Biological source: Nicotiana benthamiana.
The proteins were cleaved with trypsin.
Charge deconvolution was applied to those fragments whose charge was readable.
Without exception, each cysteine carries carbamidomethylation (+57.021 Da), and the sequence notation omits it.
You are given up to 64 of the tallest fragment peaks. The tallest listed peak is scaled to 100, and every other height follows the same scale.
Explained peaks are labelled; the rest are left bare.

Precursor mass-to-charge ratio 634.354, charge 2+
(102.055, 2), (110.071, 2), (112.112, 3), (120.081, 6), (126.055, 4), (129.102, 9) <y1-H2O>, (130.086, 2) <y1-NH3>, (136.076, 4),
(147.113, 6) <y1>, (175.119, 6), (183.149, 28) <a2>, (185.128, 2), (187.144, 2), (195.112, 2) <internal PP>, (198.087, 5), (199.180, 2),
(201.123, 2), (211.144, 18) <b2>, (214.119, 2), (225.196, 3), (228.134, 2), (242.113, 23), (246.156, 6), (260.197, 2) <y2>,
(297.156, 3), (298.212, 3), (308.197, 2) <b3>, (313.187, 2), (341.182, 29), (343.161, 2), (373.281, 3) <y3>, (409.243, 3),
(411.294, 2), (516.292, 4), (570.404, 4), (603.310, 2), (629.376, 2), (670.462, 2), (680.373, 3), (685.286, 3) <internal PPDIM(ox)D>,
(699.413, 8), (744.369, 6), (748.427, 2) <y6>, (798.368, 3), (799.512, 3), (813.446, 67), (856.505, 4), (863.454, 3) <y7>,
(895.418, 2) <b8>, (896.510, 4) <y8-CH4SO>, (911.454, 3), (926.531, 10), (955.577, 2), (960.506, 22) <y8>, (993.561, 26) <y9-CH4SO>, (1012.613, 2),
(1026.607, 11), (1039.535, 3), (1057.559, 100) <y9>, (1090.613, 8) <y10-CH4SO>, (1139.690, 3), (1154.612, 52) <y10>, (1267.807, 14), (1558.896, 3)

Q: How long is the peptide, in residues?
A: 11 residues in total.

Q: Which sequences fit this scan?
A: LPPPDIM(ox)DILK (99%)

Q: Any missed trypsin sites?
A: No missed sites.

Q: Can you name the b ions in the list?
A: b2, b3 and b8.

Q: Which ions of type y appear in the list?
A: y1, y2, y3, y6, y7, y8, y9 and y10.